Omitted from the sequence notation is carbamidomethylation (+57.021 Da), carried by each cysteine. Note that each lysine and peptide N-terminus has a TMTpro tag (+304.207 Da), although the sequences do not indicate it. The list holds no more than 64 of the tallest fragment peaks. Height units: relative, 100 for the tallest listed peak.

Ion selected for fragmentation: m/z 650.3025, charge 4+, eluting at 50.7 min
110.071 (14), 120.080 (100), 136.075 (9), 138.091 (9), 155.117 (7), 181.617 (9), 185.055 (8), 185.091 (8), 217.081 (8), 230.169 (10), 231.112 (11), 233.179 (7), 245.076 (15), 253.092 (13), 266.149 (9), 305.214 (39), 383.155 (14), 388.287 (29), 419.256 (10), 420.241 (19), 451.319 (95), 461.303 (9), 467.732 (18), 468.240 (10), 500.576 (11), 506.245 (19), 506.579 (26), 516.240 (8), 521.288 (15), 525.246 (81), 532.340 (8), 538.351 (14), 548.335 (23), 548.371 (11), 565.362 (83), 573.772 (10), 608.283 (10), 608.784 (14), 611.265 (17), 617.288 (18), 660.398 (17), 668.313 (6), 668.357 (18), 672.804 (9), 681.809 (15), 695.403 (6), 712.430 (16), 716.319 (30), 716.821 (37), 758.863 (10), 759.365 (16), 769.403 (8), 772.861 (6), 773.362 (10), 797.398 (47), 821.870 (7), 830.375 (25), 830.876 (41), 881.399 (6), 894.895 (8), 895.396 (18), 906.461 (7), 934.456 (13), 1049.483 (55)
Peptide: DTFEHDPSES(ph)IDEFNK (leaning) / DTFEHDPS(ph)ESIDEFNK (doubtful)
Neutral mass: 2597.181 Da
Assigned peaks for the leading candidate: 120.080: immonium F, 451.319: y(1), 565.362: y(2), 525.246: b(6)²⁺, 1049.483: b(6), 797.398: b(4), 830.876: b(12)-H3PO4²⁺+i, 305.214: cleaved tag, 716.821: b(10)-H3PO4²⁺+i, 716.319: b(10)-H3PO4²⁺, 830.375: b(12)-H3PO4²⁺, 548.335: y(2)-NH3, 420.241: b(1), 617.288: b(8)²⁺, 668.357: b(3), 467.732: b(5)²⁺, 712.430: y(3), 521.288: b(2), 681.809: b(9)²⁺, 245.076: DE internal, 608.784: b(8)-H2O²⁺+i, 110.071: immonium H, 934.456: b(5), 253.092: HD internal, 608.283: b(8)-H2O²⁺, 573.772: b(7)²⁺, 773.362: b(11)-H3PO4²⁺+i, 672.804: b(9)-H2O²⁺, 185.091: PS internal, 894.895: b(13)-H3PO4²⁺, 516.240: b(6)-H2O²⁺, 217.081: SE internal, 769.403: a(4), 906.461: a(5), 772.861: b(11)-H3PO4²⁺, 695.403: y(3)-NH3

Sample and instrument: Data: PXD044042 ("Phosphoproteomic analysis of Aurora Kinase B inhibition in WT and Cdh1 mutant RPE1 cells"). Organism of origin: Homo sapiens. Sample conditions: strain: RPE1; material: cells; tmt mix: wild type and Cdh1 mutant, barasertib and untreated. The digestion used trypsin. The spectra come from Orbitrap Eclipse, and fragmentation was by HCD.